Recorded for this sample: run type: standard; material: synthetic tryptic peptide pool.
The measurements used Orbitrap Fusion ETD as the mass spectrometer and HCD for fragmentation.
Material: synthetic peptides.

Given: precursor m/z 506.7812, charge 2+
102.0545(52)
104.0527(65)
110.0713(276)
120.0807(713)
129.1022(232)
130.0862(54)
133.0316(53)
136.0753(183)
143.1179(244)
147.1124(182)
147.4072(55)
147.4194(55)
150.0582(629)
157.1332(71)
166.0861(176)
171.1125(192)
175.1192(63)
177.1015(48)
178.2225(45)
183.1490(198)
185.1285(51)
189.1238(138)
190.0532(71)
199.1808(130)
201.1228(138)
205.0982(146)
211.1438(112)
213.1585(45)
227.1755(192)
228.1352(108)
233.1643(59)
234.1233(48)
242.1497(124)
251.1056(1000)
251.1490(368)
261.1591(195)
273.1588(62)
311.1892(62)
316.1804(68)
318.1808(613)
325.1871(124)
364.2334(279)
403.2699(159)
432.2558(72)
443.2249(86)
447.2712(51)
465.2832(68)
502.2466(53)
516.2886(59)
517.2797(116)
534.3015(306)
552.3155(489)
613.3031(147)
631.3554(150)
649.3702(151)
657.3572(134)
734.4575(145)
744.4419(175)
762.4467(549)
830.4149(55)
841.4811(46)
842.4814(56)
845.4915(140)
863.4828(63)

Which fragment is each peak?
  104.0527 imm. M
  110.0713 imm. H
  150.0582 y1+
  183.1490 internal PI-CO
  211.1438 internal PI
  251.1056 y2+
  251.1490 b2+
  316.1804 b6-H2O++
  325.1871 b6++
  364.2334 b3+
  432.2558 b8++
  443.2249 y4-H2O+
  447.2712 b4-H2O+
  465.2832 b4+
  534.3015 b5-H2O+
  552.3155 b5+
  631.3554 b6-H2O+
  649.3702 b6+
  734.4575 a7+
  744.4419 b7-H2O+
  762.4467 b7+
  845.4915 b8-H2O+
  863.4828 b8+

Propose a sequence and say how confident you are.
LHLTSPITM (firm, 99%)

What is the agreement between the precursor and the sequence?
Since the calculated m/z is 506.7784, the error works out to +5.5 ppm.

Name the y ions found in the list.
y1 and y2.

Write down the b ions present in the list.
b2, b3, b4, b5, b6, b7 and b8.